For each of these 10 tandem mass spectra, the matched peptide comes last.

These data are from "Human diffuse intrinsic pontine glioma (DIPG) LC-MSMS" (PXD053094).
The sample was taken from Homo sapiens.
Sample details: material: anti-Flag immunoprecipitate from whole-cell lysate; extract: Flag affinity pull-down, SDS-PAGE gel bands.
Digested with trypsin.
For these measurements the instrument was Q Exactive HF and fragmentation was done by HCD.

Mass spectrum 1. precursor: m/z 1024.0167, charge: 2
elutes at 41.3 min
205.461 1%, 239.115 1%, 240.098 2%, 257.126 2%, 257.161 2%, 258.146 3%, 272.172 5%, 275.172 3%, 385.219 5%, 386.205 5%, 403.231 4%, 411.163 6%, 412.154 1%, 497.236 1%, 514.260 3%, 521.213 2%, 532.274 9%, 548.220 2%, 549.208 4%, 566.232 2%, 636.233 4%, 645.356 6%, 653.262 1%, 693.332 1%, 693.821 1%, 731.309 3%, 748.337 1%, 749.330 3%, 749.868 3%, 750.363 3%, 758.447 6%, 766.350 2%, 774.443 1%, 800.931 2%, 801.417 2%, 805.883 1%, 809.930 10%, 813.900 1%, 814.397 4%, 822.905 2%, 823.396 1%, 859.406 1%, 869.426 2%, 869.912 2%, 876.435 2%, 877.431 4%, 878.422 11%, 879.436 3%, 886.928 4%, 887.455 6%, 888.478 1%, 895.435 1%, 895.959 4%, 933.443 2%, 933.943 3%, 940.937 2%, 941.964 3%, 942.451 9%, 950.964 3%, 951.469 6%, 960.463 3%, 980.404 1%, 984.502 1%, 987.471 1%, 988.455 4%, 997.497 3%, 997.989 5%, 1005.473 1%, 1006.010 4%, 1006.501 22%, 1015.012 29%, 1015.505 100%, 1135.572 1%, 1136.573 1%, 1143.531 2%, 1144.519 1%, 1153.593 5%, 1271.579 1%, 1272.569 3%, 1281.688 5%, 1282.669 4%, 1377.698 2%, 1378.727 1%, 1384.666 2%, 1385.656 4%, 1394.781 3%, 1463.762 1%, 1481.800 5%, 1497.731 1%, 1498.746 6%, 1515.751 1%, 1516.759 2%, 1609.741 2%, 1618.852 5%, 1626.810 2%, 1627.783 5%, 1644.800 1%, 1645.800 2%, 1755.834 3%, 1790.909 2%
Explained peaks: 239.12 -> b2-18, 240.10 -> b2-17, 257.13 -> b2, 257.16 -> y2-18, 258.15 -> y2-17, 275.17 -> y2, 385.22 -> y3-18, 386.21 -> y3-17, 403.23 -> y3, 411.16 -> b4-18, 514.26 -> y4-18, 532.27 -> y4, 548.22 -> b5-18, 549.21 -> b5-17, 566.23 -> b5, 636.23 -> b6-17, 645.36 -> y5, 653.26 -> b6, 693.33 -> b12-17(2+), 748.34 -> b7-18, 749.33 -> b7-17, 749.87 -> b13-17(2+), 758.45 -> y6, 766.35 -> b7, 800.93 -> y13-18(2+), 801.42 -> y13-17(2+), 809.93 -> y13(2+), 813.90 -> b14-18(2+), 814.40 -> b14-17(2+), 822.91 -> b14(2+), 876.44 -> b8-18, 877.43 -> b8-17, 878.42 -> b15-17(2+), 886.93 -> b15(2+), 887.46 -> y15-17(2+), 895.96 -> y15(2+), 941.96 -> b16-18(2+), 942.45 -> b16-17(2+), 950.96 -> b16(2+), 951.47 -> y16-17(2+), 1005.47 -> b9-18, 1015.01 -> p-18(2+), 1015.51 -> p-17(2+), 1135.57 -> y9-18, 1136.57 -> y9-17, 1143.53 -> b10-17, 1153.59 -> y9, 1271.58 -> b11-18, 1272.57 -> b11-17, 1281.69 -> y10, 1384.67 -> b12-18, 1385.66 -> b12-17, 1394.78 -> y11, 1481.80 -> y12, 1497.73 -> b13-18, 1498.75 -> b13-17, 1515.75 -> b13, 1516.76 -> b13 isotope, 1618.85 -> y13, 1626.81 -> b14-18, 1627.78 -> b14-17, 1644.80 -> b14, 1645.80 -> b14 isotope, 1755.83 -> b15-17, 1790.91 -> y15
Top candidate: QQGDHSLKEHELLEQQK - 0.99
Molecular formula: C86H139N27O31; Intensity explained: 78%; Protein's organism: Homo sapiens; Precursor neutral mass: 2046.019 Da

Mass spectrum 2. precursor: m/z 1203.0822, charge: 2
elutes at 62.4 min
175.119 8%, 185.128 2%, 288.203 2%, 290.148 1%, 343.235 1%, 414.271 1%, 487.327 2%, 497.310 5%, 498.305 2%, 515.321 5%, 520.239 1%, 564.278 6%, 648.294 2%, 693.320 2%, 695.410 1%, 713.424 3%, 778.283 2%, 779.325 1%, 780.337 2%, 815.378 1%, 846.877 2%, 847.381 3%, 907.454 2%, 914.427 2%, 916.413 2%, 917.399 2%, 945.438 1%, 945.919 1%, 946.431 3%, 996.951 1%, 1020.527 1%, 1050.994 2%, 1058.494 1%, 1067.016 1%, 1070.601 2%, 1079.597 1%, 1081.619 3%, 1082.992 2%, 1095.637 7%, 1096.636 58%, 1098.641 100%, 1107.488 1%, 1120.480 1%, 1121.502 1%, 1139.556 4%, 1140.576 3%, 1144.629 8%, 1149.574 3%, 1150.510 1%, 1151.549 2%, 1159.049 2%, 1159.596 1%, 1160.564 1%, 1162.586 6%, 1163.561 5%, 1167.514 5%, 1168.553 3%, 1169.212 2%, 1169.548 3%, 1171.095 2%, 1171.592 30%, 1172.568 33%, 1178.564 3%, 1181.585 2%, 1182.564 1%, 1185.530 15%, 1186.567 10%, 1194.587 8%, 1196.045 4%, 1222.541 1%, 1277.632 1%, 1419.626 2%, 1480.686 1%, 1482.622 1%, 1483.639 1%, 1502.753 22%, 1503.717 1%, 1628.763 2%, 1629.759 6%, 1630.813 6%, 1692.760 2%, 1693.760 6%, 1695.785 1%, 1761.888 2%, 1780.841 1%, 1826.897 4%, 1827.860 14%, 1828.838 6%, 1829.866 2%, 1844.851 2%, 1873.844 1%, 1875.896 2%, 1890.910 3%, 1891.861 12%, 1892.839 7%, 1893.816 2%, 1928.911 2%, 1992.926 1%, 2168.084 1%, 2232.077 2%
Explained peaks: 175.12 -> y1, 290.15 -> y2, 343.24 -> b3, 414.27 -> b4, 487.33 -> a5, 497.31 -> b5-18, 515.32 -> b5, 520.24 -> y4, 648.29 -> y5, 695.41 -> b7-18, 713.42 -> b7, 779.33 -> y6, 846.88 -> y15(2+), 847.38 -> y15(2+) isotope, 945.92 -> y17(2+), 1058.49 -> b20(2+), 1120.48 -> y9, 1194.59 -> p-17(2+), 1482.62 -> y13, 1692.76 -> y15, 1873.84 -> y17-17
Top candidate: KLTATPTPLGGM[Oxidation]TGFHMQTEDR - 0.90
Molecular formula: C102H165N29O34S2; Intensity explained: 10%; Protein's organism: Homo sapiens; Precursor neutral mass: 2404.150 Da

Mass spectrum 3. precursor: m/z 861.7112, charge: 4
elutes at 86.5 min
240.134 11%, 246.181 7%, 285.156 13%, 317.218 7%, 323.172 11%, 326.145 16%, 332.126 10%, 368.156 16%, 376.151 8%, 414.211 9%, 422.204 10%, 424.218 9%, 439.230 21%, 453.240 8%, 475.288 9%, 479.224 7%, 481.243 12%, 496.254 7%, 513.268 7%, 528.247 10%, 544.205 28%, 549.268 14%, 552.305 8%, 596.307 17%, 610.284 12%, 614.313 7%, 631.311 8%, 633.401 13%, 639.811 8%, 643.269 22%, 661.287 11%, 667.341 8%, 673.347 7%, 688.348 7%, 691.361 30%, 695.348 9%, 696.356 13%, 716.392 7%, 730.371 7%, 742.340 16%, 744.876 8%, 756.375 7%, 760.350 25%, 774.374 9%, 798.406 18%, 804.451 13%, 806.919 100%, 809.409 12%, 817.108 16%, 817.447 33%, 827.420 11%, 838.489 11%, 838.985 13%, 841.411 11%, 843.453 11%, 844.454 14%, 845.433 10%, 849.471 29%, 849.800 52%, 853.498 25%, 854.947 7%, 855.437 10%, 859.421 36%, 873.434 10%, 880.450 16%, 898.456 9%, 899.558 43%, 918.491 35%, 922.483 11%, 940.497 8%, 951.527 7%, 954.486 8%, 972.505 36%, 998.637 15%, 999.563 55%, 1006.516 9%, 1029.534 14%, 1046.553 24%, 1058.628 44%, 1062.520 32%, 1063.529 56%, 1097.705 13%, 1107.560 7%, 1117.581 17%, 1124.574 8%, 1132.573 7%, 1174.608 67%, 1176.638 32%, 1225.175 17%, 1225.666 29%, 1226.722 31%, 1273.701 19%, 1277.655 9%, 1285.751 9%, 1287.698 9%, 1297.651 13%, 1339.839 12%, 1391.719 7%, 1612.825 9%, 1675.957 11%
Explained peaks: 246.18 -> y2, 285.16 -> b4, 453.24 -> b6, 817.11 -> y24(3+), 817.45 -> y24(3+) isotope, 838.49 -> y16(2+), 838.99 -> y16(2+) isotope, 849.47 -> y25(3+), 849.80 -> y25(3+) isotope, 880.45 -> b11-18, 898.46 -> b11, 940.50 -> y28(3+), 999.56 -> y19(2+), 1058.63 -> y10, 1176.64 -> y23(2+), 1225.18 -> y24(2+), 1273.70 -> y25(2+), 1285.75 -> y12, 1675.96 -> y16
Top candidate: AAAAPAATTATPPPEGAPPQPGVHNLPVPTLFGTVK - 0.90
Molecular formula: C157H247N41O46; Intensity explained: 24%; Protein's organism: Homo sapiens; Precursor neutral mass: 3442.816 Da

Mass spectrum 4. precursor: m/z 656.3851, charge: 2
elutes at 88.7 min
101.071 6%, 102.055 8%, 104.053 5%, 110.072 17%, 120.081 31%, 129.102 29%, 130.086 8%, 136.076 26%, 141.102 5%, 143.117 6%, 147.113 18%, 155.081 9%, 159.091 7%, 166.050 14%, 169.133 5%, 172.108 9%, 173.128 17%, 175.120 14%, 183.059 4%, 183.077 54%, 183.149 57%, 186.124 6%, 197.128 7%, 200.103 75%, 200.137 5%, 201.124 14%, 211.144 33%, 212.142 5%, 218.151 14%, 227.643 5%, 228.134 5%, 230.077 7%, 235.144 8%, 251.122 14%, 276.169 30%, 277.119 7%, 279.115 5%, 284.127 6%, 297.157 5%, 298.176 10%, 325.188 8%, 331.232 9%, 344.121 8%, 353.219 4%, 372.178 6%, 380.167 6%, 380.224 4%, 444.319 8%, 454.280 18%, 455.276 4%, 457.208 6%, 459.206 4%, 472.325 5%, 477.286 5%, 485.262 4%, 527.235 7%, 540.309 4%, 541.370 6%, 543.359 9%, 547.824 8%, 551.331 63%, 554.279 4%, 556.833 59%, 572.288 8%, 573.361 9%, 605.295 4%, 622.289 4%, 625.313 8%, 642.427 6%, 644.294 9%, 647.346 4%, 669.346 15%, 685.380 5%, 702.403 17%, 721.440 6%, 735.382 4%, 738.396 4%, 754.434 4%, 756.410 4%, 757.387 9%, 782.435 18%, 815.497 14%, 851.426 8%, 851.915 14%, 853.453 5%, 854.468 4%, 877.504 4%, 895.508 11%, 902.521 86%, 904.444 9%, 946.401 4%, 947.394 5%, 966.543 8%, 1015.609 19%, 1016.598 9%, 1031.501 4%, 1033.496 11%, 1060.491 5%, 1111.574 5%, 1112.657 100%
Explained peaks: 101.07 -> Imm-Q, 102.06 -> Imm-E, 129.10 -> y1-18, 130.09 -> y1-17, 147.11 -> y1, 172.11 -> a2, 183.08 -> b2-17, 183.15 -> PL-28 internal, 200.10 -> b2, 201.12 -> y2-17, 211.14 -> PL internal, 218.15 -> y2, 297.16 -> b3, 298.18 -> PLS internal, 331.23 -> y3, 372.18 -> LEE internal, 444.32 -> y4, 459.21 -> SLEE internal, 485.26 -> LEEL internal, 547.82 -> y10-18(2+), 556.83 -> y10(2+), 573.36 -> y5, 669.35 -> PLSLEE internal, 685.38 -> y6-17, 702.40 -> y6, 902.52 -> y8, 1015.61 -> y9, 1112.66 -> y10
Top candidate: AQPLSLEELLAK - 0.99
Molecular formula: C59H102N14O19; Intensity explained: 52%; Protein's organism: Homo sapiens; Precursor neutral mass: 1310.756 Da

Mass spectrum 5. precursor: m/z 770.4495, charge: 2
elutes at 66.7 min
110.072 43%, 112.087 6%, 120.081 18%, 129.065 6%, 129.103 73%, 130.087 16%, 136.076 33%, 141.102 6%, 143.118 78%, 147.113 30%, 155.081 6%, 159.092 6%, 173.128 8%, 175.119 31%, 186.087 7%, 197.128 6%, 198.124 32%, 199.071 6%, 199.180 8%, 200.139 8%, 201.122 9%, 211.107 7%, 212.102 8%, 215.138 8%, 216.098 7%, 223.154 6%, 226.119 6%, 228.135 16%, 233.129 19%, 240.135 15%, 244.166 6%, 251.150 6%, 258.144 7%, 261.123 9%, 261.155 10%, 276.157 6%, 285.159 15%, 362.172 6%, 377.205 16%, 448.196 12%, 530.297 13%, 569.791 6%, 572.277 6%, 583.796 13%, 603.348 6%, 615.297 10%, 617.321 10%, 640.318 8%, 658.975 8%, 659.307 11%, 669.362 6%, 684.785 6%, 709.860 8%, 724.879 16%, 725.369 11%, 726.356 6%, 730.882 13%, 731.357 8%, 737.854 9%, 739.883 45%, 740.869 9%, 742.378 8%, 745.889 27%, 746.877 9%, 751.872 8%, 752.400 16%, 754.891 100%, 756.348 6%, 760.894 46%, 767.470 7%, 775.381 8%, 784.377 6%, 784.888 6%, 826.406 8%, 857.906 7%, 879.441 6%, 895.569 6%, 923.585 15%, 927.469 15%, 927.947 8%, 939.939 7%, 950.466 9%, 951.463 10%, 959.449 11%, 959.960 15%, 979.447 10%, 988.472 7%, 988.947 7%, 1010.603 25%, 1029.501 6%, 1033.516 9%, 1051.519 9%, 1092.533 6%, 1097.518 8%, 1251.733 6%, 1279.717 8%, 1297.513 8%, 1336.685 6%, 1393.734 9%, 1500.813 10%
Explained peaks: 112.09 -> Imm-R-17, 129.10 -> y1-18, 130.09 -> y1-17, 147.11 -> y1, 261.16 -> y2, 530.30 -> y5, 617.32 -> y6, 767.47 -> b7, 895.57 -> a9, 923.59 -> b9, 1010.60 -> b10, 1279.72 -> b13
Top candidate: REAALILGVSPTANK - 0.90
Molecular formula: C67H118N20O21; Intensity explained: 16%; Protein's organism: Homo sapiens; Precursor neutral mass: 1538.884 Da

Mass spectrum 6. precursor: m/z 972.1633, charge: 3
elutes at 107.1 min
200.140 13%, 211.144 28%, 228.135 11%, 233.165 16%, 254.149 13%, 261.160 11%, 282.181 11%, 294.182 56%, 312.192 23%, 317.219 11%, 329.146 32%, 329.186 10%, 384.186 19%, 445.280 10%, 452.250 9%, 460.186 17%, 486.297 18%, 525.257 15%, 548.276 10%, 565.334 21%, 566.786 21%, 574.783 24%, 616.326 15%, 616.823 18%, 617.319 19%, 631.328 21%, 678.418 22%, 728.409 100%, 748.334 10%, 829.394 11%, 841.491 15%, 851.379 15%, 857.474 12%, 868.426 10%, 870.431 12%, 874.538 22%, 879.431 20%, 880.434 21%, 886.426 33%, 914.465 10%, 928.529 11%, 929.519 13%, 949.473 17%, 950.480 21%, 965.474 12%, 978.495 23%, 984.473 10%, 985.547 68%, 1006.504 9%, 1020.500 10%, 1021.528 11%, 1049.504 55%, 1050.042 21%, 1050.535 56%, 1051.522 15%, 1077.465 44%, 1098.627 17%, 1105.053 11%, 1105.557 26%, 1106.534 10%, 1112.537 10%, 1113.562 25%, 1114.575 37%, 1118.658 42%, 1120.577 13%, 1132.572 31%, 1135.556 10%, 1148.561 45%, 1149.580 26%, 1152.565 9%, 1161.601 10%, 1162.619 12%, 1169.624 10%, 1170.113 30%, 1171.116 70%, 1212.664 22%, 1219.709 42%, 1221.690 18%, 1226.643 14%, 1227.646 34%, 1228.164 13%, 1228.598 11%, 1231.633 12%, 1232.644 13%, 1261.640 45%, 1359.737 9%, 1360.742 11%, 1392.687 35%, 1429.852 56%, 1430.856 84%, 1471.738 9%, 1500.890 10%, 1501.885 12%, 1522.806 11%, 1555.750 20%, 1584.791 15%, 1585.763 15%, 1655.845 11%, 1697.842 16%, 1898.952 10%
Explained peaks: 317.22 -> y3, 445.28 -> y4, 525.26 -> b9(2+), 574.78 -> b10(2+), 631.33 -> b11(2+), 728.41 -> y6, 829.39 -> b7, 841.49 -> y7, 868.43 -> b8-18, 886.43 -> b8, 928.53 -> y8, 965.47 -> b16(2+), 985.55 -> y9, 1049.50 -> b9, 1098.63 -> y10, 1148.56 -> b10, 1212.66 -> y11, 1261.64 -> b11, 1359.74 -> y12, 1360.74 -> y12 isotope, 1392.69 -> b12, 1522.81 -> y13, 1555.75 -> b13
Top candidate: RDDLESLGYVLMYFNLGSLPWQGLK - 0.99
Molecular formula: C135H204N32O38S; Intensity explained: 28%; Precursor neutral mass: 2913.468 Da

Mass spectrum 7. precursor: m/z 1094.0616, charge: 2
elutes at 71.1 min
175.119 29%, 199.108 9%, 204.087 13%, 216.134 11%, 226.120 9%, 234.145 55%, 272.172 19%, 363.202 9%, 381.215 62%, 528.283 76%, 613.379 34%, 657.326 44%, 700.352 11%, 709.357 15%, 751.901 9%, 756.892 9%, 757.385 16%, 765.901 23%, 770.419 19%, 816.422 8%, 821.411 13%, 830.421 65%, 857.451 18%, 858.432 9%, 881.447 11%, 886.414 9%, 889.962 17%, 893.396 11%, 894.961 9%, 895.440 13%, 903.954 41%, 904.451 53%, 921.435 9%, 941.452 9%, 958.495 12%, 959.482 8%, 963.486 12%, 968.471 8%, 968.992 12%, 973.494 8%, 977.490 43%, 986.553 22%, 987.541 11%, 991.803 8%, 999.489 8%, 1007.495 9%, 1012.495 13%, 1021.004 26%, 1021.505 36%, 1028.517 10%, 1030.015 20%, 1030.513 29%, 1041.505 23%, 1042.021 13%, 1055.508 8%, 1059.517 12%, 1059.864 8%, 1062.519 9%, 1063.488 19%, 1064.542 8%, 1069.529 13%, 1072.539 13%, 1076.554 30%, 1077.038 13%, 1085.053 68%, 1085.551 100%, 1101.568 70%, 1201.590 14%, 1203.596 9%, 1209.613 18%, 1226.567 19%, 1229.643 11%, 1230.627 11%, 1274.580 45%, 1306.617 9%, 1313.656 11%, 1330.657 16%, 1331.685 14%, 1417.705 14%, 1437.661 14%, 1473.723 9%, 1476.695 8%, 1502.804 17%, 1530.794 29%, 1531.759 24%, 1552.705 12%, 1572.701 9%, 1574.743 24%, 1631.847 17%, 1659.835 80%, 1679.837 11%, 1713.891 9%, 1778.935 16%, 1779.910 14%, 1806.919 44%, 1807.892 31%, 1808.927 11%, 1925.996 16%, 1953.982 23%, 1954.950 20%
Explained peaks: 216.13 -> y2-18, 226.12 -> b2-17, 234.15 -> y2, 363.20 -> y3-18, 381.22 -> y3, 528.28 -> y4, 613.38 -> b5, 657.33 -> y5, 700.35 -> b12-18(2+), 709.36 -> b12(2+), 756.89 -> b13-18(2+), 757.39 -> b13-17(2+), 765.90 -> b13(2+), 770.42 -> y6, 821.41 -> b14-18(2+), 830.42 -> b14(2+), 857.45 -> y7, 894.96 -> b15-18(2+), 895.44 -> b15-17(2+), 903.95 -> b15(2+), 904.45 -> b15(2+) isotope, 941.45 -> y8-17, 958.50 -> y8, 968.47 -> b16-18(2+), 968.99 -> b16-17(2+), 977.49 -> b16(2+), 986.55 -> b8, 1012.50 -> b17-17(2+), 1021.00 -> b17(2+), 1021.51 -> y17-17(2+), 1030.02 -> y17(2+), 1030.51 -> y17(2+) isotope, 1069.53 -> y9-17, 1085.05 -> p-18(2+), 1085.55 -> p-17(2+), 1101.57 -> b9, 1201.59 -> y10, 1229.64 -> b10, 1313.66 -> b11-17, 1330.66 -> b11, 1417.71 -> b12, 1502.80 -> a13, 1530.79 -> b13, 1574.74 -> y13, 1631.85 -> a14, 1659.84 -> b14, 1806.92 -> b15, 1953.98 -> b16
Top candidate: KNITRPFEDQTSLEFFSK - 0.99
Molecular formula: C99H151N25O31; Intensity explained: 66%; Protein's organism: Homo sapiens; Precursor neutral mass: 2186.109 Da

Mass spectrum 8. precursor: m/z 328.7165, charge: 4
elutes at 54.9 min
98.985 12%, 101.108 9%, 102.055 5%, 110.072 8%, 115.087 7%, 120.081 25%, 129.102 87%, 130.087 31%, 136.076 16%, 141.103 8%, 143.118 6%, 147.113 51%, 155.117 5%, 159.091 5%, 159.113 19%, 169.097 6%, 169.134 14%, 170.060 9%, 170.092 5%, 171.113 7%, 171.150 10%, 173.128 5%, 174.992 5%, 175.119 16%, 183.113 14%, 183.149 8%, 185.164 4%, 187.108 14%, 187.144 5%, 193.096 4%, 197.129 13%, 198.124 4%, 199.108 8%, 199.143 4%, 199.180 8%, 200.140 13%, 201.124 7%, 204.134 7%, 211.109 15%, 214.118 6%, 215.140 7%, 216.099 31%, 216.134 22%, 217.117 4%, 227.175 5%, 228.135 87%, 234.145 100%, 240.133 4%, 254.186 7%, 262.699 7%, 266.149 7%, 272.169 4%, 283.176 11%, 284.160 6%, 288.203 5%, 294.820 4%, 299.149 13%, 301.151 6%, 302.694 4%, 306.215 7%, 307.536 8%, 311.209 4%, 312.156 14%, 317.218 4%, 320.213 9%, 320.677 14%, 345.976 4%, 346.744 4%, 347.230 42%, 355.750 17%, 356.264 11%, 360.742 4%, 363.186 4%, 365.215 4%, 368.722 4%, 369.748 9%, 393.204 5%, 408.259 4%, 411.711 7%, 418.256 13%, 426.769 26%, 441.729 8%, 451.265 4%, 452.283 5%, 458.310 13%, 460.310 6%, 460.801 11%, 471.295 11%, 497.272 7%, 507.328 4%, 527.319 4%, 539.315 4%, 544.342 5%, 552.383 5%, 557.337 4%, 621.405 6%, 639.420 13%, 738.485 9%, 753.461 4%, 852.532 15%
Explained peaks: 101.11 -> a1, 129.10 -> b2(2+), 130.09 -> y1-17, 147.11 -> y1, 159.11 -> VS-28 internal, 169.10 -> VS-18 internal, 169.13 -> VP-28 internal, 173.13 -> LS-28 internal, 183.11 -> LS-18 internal, 187.11 -> VS internal, 197.13 -> VP internal, 199.18 -> LL-28 internal, 200.14 -> NL-28 internal, 201.12 -> LS internal, 214.12 -> VN internal, 216.13 -> y2-18, 217.12 -> y2-17, 227.18 -> LL internal, 228.14 -> NL internal, 234.15 -> y2, 266.15 -> PVS-18 internal, 284.16 -> PVS internal, 301.15 -> SVN internal, 311.21 -> b6-18(2+), 320.21 -> b6(2+), 347.23 -> y3, 356.26 -> b3, 360.74 -> b7-18(2+), 369.75 -> b7(2+), 418.26 -> b8-17(2+), 426.77 -> b8(2+), 460.31 -> y4, 497.27 -> PVSVN internal, 552.38 -> b5, 621.41 -> b6-18, 639.42 -> b6, 738.49 -> b7, 852.53 -> b8
Top candidate: KKVPVSVNLLSK - 0.99
Molecular formula: C60H110N16O16; Intensity explained: 60%; Protein's organism: Homo sapiens; Precursor neutral mass: 1310.837 Da

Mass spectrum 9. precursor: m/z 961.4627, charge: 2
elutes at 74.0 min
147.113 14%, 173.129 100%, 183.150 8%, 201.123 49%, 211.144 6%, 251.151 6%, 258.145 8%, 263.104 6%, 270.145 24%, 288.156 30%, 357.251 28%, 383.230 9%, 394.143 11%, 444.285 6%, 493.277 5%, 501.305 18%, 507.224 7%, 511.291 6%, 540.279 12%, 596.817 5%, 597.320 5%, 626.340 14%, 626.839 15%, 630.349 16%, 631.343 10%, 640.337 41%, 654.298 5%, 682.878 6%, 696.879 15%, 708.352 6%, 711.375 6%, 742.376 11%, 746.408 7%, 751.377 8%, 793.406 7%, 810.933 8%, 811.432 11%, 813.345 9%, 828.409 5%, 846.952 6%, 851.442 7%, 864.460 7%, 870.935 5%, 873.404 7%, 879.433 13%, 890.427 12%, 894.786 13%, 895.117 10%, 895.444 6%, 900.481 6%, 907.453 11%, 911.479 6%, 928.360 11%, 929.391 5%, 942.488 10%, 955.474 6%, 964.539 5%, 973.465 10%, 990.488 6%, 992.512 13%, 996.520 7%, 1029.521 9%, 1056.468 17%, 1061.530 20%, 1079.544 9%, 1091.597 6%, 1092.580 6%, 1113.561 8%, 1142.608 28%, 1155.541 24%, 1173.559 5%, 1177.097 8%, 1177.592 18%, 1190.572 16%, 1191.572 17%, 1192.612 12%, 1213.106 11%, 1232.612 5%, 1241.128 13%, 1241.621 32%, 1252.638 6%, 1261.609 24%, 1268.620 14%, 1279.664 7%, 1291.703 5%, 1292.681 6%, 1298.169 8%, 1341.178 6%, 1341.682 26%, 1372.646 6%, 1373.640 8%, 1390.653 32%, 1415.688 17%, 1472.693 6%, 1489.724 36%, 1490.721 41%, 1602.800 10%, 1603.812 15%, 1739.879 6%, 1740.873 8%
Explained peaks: 263.10 -> b2, 394.14 -> b3, 507.22 -> b4, 654.30 -> b5, 708.35 -> y11(2+), 813.35 -> y6, 928.36 -> y7, 1056.47 -> y8, 1155.54 -> y9, 1268.62 -> y10, 1415.69 -> y11, 1472.69 -> b12-17, 1489.72 -> b12, 1490.72 -> b12 isotope
Top candidate: FDMIFIVKDEHNEER - 0.90
Molecular formula: C85H128N22O27S; Intensity explained: 16%; Protein's organism: Homo sapiens; Precursor neutral mass: 1920.911 Da

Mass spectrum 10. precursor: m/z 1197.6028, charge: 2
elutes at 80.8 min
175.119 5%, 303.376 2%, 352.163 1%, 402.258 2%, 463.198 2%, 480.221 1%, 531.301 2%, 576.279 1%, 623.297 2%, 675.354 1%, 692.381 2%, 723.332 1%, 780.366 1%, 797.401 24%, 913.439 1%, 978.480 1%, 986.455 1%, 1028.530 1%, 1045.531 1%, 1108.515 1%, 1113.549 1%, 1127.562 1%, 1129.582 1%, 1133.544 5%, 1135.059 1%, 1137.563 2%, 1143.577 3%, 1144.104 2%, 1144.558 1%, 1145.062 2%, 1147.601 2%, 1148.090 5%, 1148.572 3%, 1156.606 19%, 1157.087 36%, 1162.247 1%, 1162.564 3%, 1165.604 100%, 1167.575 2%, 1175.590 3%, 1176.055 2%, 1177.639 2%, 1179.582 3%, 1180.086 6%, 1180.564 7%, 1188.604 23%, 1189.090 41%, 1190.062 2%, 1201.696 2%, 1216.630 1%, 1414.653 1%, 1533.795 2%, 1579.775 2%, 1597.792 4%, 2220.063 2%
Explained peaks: 175.12 -> y1, 352.16 -> FGF internal, 402.26 -> y3, 463.20 -> b4-17, 480.22 -> b4, 531.30 -> y4, 576.28 -> b5-17, 675.35 -> b6-17, 692.38 -> b6, 780.37 -> y6-17, 797.40 -> y6, 1147.60 -> b11-18, 1165.60 -> b11, 1188.60 -> p-18(2+), 1189.09 -> p-17(2+), 1533.80 -> b15-64, 1579.78 -> b15-18, 1597.79 -> b15, 2220.06 -> b20
Top candidate: QFGFIVLTTSAGIM[Oxidation]DHEEARR - 0.90
Molecular formula: C104H164N30O33S; Intensity explained: 63%; Protein's organism: Homo sapiens; Precursor neutral mass: 2393.191 Da